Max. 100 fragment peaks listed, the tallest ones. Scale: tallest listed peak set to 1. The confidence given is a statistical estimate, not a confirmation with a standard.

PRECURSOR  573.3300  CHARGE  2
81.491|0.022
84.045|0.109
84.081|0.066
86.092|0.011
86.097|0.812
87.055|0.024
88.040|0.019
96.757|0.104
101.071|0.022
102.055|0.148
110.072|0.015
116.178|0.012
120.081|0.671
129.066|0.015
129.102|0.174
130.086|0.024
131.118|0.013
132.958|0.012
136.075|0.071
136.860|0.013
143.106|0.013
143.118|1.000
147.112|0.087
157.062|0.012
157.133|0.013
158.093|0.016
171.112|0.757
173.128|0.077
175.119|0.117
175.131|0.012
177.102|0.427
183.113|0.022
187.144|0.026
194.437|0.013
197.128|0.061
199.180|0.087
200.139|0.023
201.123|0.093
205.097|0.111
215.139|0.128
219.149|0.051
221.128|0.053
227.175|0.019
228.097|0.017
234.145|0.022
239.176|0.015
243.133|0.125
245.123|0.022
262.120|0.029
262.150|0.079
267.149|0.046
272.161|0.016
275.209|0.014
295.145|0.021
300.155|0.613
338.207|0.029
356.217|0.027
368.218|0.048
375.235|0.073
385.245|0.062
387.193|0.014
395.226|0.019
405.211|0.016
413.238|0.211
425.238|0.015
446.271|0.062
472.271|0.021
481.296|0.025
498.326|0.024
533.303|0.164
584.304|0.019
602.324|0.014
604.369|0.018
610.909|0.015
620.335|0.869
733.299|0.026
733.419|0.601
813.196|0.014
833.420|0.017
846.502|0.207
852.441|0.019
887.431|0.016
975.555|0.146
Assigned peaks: 175.12 = y1; 262.15 = y2; 375.24 = y3; 446.27 = y4; 533.30 = y5; 620.34 = y6; 733.42 = y7; 846.50 = y8; 171.11 = b2; 300.16 = b3; 413.24 = b4; 158.09 = y1-NH3; 245.12 = y2-NH3; 602.32 = y6-H2O; 395.23 = b4-H2O; 143.12 = a2; 272.16 = a3; 385.25 = a4; 173.13 = int. IS-CO; 183.11 = int. IS-H2O; 199.18 = int. LI-CO; 201.12 = int. IS; 215.14 = int. IE-CO; 227.18 = int. LI; 243.13 = int. IE; 338.21 = int. IEL-H2O; 356.22 = int. IEL; 84.05 = E-H2O immonium; 86.10 = L/I immonium; 102.06 = E immonium
Call: GIELISSAISR
ID confidence: 0.99
Molecular formula: C49H88N14O17; Calculated mass: 1144.6452 Da; Precursor error: +0.2 ppm; Explained intensity: 70%; Cleavages seen: 9 of 10; Protein match: Glycerol-3-phosphate dehydrogenase [NAD(+)] (TRIADDRAFT_38307, B3S8R2); Residues: 129-139; Order not fixed by the main ion series: G1-I2

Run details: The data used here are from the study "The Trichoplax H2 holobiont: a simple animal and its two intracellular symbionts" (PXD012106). The analysed material came from Trichoplax sp. H2. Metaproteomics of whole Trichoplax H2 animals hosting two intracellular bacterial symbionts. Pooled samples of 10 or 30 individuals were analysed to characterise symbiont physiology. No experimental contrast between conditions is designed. Experimental condition: material: whole animals. Digestion of the proteins employed trypsin. Instrument: Q Exactive, HCD.